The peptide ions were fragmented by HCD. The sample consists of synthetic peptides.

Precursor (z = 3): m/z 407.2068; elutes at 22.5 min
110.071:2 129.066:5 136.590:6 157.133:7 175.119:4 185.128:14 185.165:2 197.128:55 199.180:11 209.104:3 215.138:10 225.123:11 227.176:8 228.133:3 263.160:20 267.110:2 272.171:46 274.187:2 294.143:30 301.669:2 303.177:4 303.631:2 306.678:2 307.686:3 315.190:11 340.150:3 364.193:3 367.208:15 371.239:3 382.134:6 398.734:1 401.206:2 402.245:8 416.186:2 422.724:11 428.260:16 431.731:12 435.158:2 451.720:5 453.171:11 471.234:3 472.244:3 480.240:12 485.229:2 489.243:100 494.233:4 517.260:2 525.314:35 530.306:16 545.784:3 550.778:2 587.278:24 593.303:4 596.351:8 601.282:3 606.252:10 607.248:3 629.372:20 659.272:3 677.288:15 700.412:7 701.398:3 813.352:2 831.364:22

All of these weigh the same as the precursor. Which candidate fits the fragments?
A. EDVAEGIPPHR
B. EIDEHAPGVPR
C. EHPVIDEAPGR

Answer: B

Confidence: 0.99
Fragment annotation: y9^2 489.243 | internal-VP 197.128 | y2 272.171 | y5 525.314 | b8-18 831.364 | y5^2 263.160 | y4 428.260 | y7^2 367.208 | b6-18 677.288 | y8^2 431.731 | y9-18^2 480.240 | y8-18^2 422.724 | internal-DEHA 453.171 | b2-18 225.123 | a2 215.138 | b5-18 606.252 | y6 596.351 | internal-DEH 382.134 | y2^2 136.590 | y1 175.119 | y10^2 545.784 | b3-18 340.150 | y3 371.239 | internal-HA 209.104 | y10^3 364.193 | b8-18^2 416.186 | internal-EH 267.110 | imm H 110.071 | b5-18^2 303.631 | precursor-18^3 401.206